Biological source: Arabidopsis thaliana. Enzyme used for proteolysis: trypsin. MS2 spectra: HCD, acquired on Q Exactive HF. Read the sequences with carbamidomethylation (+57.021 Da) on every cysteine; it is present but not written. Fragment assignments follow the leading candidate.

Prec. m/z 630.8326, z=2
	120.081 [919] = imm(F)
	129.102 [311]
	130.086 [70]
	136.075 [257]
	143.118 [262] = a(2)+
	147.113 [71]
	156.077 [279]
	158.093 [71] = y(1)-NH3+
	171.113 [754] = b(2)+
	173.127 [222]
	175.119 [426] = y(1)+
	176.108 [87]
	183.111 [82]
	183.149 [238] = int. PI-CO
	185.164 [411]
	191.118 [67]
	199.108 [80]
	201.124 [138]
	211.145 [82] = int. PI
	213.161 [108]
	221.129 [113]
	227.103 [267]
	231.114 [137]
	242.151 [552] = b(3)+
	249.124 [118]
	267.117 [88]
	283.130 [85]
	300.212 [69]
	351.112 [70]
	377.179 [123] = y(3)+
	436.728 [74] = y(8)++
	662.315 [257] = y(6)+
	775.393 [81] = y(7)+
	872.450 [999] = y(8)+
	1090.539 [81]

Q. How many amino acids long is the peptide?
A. 12 residues in total.

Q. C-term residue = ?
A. It is arginine (R).

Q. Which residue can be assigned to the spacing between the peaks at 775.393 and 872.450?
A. The residue mass of proline (P) is 97.053, which matches the gap of 97.057.

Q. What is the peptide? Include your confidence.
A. VAAFPIGIDSDR (firm, 99%)